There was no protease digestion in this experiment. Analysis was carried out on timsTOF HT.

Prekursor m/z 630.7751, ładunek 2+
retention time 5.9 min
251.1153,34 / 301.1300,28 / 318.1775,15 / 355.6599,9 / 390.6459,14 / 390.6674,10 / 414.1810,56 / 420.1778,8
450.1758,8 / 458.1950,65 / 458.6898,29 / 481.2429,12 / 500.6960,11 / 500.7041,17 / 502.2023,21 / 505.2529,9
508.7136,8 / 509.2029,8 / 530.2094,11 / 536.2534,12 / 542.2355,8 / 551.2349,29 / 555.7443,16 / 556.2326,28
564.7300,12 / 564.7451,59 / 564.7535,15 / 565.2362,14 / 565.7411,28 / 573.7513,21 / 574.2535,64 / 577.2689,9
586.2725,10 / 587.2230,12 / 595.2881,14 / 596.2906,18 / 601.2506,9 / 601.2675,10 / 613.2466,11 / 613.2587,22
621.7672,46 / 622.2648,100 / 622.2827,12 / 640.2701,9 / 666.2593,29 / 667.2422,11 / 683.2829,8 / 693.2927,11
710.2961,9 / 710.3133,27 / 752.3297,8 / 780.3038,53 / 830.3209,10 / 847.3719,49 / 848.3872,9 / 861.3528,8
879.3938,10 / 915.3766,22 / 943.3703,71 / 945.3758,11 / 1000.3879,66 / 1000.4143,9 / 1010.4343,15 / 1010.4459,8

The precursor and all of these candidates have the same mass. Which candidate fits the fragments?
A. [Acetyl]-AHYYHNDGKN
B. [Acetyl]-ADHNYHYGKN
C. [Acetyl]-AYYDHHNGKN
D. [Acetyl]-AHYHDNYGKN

Answer: D
Matching b and y ions: 10 for A, 8 for B, 6 for C and 17 for D.

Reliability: 0.99
Identified fragments:
y3 318.1775
y4 481.2429
y5 595.2881
y6 710.3133
y6^2+ 355.6599
y7 847.3719
y8 1010.4343
y9^2+ 574.2535
b2 251.1153
b3 414.1810
b4 551.2349
b5 666.2593
b6 780.3038
b7 943.3703
b8 1000.3879
b8^2+ 500.6960
b9^2+ 564.7451
y6-NH3 693.2927
y9-H2O^2+ 565.2362
y9-NH3^2+ 565.7411
b9-H2O^2+ 555.7443
b9-NH3^2+ 556.2326
a7 915.3766
parent-H2O^2+ 621.7672
parent-NH3^2+ 622.2648
internal HY 301.1300